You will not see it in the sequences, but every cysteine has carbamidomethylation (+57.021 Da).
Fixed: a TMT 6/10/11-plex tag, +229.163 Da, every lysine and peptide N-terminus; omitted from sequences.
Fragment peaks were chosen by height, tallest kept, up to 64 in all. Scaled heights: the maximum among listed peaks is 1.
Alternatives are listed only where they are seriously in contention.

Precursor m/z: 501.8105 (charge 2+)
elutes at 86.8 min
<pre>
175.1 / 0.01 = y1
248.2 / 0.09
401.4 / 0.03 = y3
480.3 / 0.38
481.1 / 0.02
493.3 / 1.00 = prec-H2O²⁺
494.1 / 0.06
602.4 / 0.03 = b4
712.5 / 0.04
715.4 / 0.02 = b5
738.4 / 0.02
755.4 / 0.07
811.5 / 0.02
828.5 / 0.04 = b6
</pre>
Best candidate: TAEAIIR
Confidence: 35%
Could also be: SGVEIIR (prob. 20%); another sequence or form (prob. 45%)

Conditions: Species sampled: Homo sapiens. Sample details: fraction: 17. Protease used: trypsin. The measurements used Orbitrap Fusion Lumos as the mass spectrometer and CID for fragmentation. Low-resolution MS/MS; allow 0.5 m/z on fragment masses.